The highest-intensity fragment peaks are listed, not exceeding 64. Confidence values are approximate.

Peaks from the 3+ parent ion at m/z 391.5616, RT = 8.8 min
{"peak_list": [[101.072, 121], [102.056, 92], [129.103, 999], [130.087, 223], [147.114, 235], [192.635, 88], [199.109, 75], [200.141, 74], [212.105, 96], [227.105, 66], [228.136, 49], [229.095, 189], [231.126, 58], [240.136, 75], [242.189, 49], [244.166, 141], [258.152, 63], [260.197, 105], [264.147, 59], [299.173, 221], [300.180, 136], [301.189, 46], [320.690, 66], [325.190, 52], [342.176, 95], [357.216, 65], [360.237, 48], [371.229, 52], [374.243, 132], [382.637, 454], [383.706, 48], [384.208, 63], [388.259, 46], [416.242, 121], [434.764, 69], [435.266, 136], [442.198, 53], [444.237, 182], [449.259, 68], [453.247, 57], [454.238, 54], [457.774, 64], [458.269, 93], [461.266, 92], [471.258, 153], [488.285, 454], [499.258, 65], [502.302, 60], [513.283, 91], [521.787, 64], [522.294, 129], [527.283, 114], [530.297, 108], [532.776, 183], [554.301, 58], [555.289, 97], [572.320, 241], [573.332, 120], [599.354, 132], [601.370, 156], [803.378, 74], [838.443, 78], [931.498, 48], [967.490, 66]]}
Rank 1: LKESNLNNIK, 0.99
Modified residues: none | Chemical formula: C50H89N15O17 | Calculated mass: 1171.6561 Da | Mass error: +5.9 ppm | Share of listed intensity explained: 42% | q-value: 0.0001 | Protein: Ribonuclease J (rnj, A0A8S0W4M4) | Location: 106-115 | Species: Acididesulfobacillus acetoxydans | Order not shown by the fragments: none
Annotated peaks:
* 129.103 = y1-18
* 488.285 = y4
* 147.114 = y1
* 130.087 = y1-17
* 601.370 = y5
* 471.258 = y4-17
* 374.243 = y3
* 530.297 = y9^2
* 260.197 = y2
* 555.289 = b5-17
* 342.176 = int. NLN
* 458.269 = b4
* 102.056 = immonium E
* 357.216 = y3-17
* 521.787 = y9-17^2
* 554.301 = b5-18
* 371.229 = b3
* 242.189 = b2
* 931.498 = y8
* 301.189 = y5^2
Further peaks fit a co-eluting peptide: RTWKPNLQK (3+, m/z 390.90): y3 388.259, b3 444.237, y4 502.302, y5 599.354

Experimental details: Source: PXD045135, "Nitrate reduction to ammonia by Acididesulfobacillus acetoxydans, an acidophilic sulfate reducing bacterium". This sample is of Acididesulfobacillus acetoxydans origin. Proteins were subjected to digestion with trypsin. The peptide ions were fragmented by HCD; the mass spectrometer was Orbitrap Exploris 480.